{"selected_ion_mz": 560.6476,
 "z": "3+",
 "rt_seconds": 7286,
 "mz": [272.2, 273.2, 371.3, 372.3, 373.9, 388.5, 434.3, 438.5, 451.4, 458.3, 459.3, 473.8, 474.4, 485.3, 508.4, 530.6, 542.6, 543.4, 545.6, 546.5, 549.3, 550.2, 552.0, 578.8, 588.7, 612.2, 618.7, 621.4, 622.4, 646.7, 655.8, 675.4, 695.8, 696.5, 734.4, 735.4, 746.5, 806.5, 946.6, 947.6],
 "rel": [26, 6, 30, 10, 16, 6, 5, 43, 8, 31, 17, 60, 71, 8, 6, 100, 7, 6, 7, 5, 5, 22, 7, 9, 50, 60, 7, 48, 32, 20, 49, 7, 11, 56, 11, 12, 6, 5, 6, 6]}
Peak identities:
ion	m/z
y2 +PR	272.2
y3 +V	371.3
y4 +S	458.3
y5 +Y	621.4
y6 +L	734.4
b4	675.4
b5 +A	746.5
b5++	373.9
b6++ +E	438.5
b7 +A	946.6
b7++	473.8
b8++ +L	530.6
b9++ +Y	612.2
b10++ +S	655.8
y3 isotope	372.3
Peptide call: [+304.2071]-AADIAEALYSVPR
Assignment confidence: firm
Next best: none close
Modified residues: a TMTpro tag on the N-terminus; Elemental formula: C69[13C]7H123N17[15N]2O23; Matched intensity: 56%; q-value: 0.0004; Precursor neutral mass: 1678.921 Da; Stretches of unproven order: A1-I4, P12-R13

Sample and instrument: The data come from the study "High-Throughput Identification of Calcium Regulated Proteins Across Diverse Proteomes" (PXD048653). Taxonomy: Homo sapiens. Conditions of this sample: strain: HEK293T; material: cell lysate, soluble fraction after heating; treatment: thermal gradient 42-62 °C (PISA); fraction: 3. The digesting enzyme was trypsin. Acquisition: CID on Orbitrap Eclipse. Fragment tolerance: 0.5 m/z.